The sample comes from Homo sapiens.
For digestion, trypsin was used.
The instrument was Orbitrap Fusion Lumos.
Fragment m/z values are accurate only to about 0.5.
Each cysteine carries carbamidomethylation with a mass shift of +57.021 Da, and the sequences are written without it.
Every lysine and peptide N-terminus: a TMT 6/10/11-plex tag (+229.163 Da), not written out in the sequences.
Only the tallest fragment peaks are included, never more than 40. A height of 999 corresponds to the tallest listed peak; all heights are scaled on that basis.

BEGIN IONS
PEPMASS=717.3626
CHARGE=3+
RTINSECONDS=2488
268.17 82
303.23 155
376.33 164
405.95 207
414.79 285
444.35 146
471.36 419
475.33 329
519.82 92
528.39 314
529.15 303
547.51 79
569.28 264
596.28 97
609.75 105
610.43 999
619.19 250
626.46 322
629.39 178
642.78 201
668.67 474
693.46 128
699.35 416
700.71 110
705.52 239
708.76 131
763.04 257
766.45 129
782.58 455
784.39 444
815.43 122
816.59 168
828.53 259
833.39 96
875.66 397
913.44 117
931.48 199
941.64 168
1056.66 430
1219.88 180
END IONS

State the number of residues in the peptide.
The peptide has 17 residues.

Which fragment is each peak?
y2	303.23
y4	569.28
y5	626.46
y7	784.39
y8	931.48
y9 2+	547.51
b2	444.35
b6	828.53
b6 2+	414.79
b7	941.64
b8	1056.66
b9 2+	610.43
b12 2+	763.04
y4-H3PO4	471.36
y6-H3PO4	629.39
y7-H2O	766.45
y8-H3PO4	833.39
y8-H2O	913.44
y10-H2O 2+	596.28
b8-H2O 2+	519.82
b13-H2O 2+	782.58

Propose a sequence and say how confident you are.
LTPTSVLDYFGTGS[Phospho]VQR 0.95

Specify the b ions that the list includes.
b2, b6, b7, b8, b9 and b12.

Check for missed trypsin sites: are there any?
Zero missed sites.

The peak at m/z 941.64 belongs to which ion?
m/z 941.64 is assigned as b7, that is, the first 7 residues (LTPTSVL), charge 1+.